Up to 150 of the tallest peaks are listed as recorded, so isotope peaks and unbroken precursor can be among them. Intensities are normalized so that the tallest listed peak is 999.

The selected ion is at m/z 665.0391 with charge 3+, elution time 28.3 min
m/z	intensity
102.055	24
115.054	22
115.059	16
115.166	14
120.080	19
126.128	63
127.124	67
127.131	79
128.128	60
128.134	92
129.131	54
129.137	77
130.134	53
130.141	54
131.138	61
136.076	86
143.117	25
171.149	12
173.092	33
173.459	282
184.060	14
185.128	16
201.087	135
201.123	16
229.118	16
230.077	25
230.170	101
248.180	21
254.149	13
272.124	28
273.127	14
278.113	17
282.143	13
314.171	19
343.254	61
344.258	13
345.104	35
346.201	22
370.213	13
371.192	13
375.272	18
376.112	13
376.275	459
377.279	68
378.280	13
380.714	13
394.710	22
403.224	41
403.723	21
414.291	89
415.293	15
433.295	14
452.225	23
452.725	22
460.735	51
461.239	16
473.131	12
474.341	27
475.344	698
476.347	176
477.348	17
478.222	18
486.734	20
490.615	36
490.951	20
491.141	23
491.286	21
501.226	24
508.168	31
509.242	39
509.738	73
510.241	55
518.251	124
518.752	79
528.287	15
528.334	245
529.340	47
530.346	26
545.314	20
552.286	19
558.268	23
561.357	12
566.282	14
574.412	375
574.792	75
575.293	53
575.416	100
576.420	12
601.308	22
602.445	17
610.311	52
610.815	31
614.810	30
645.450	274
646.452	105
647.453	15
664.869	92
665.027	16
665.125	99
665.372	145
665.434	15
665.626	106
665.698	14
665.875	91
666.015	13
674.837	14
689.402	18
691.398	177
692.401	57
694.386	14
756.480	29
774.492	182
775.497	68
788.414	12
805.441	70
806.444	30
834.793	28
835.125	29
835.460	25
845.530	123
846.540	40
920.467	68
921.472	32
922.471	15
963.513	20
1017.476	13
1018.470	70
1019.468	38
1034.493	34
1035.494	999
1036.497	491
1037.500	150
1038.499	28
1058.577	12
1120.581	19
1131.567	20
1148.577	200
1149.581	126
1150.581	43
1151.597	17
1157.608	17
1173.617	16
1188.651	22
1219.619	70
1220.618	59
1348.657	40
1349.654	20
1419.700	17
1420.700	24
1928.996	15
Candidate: (+229.16)-LANYNDDLAEAVVK(+229.16) (99%)
PTMs: a TMT 6/10/11-plex tag on the N-terminus and a TMT 6/10/11-plex tag on K14
Intensity explained: 74%
Bond coverage: 13 of 13
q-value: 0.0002
Protein: Sperm-associated antigen 6 (SPAG6, O75602)
Position in protein: 68-81
Measured neutral mass: 1992.095 Da
Order taken from the database: none
Explained peaks: 102.055 [E immonium] | 126.128 [reporter ion] | 127.124 [reporter ion] | 127.131 [reporter ion] | 128.128 [reporter ion] | 128.134 [reporter ion] | 129.131 [reporter ion] | 129.137 [reporter ion] | 130.134 [reporter ion] | 130.141 [reporter ion] | 131.138 [reporter ion] | 136.076 [Y immonium] | 173.092 [AE-CO internal] | 185.128 [LA internal] | 201.087 [AE internal] | 201.123 [DL-CO internal] | 229.118 [DL internal] | 230.077 [ND internal] | 230.170 [cleaved tag] | 272.124 [AEA internal] | 278.113 [NY internal] | 314.171 [LAE internal] | 343.254 [b1+] | 344.258 [b1+ 13C] | 345.104 [NDD internal] | 371.192 [AEAV internal] | 376.275 [y1+] | 377.279 [y1+ 13C] | 378.280 [y1+ 13C2] | 414.291 [b2+] | 415.293 [b2+ 13C] | 475.344 [y2+] | 476.347 [y2+ 13C] | 477.348 [y2+ 13C2] | 508.168 [YNDD internal] | 528.334 [b3+] | 529.340 [b3+ 13C] | 530.346 [b3+ 13C2] | 574.412 [y3+] | 575.416 [y3+ 13C] | 576.420 [y3+ 13C2] | 645.450 [y4+] | 646.452 [y4+ 13C] | 647.453 [y4+ 13C2] | 691.398 [b4+] | 692.401 [b4+ 13C] | 756.480 [y5-H2O+] | 774.492 [y5+] | 775.497 [y5+ 13C] | 788.414 [b5-NH3+] | 805.441 [b5+] | 806.444 [b5+ 13C] | 845.530 [y6+] | 846.540 [y6+ 13C] | 920.467 [b6+] | 921.472 [b6+ 13C] | 922.471 [b6+ 13C2] | 1017.476 [b7-H2O+] | 1018.470 [b7-NH3+] | 1019.468 [b7-NH3+ 13C] | 1035.494 [b7+] | 1036.497 [b7+ 13C] | 1037.500 [b7+ 13C2] | 1038.499 [b7+ 13C3] | 1120.581 [a8+] | 1148.577 [b8+] | 1149.581 [b8+ 13C] | 1150.581 [b8+ 13C2] | 1219.619 [b9+] | 1220.618 [b9+ 13C] | 1348.657 [b10+] | 1349.654 [b10+ 13C] | 1419.700 [b11+] | 1420.700 [b11+ 13C]

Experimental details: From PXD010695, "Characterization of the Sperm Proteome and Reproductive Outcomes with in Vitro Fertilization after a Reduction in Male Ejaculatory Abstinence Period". Organism: Homo sapiens. The sample: material: sperm from semen; clinical group: normal. Proteolysis: trypsin. The mass spectrometer used was Orbitrap Fusion, with HCD as the fragmentation method.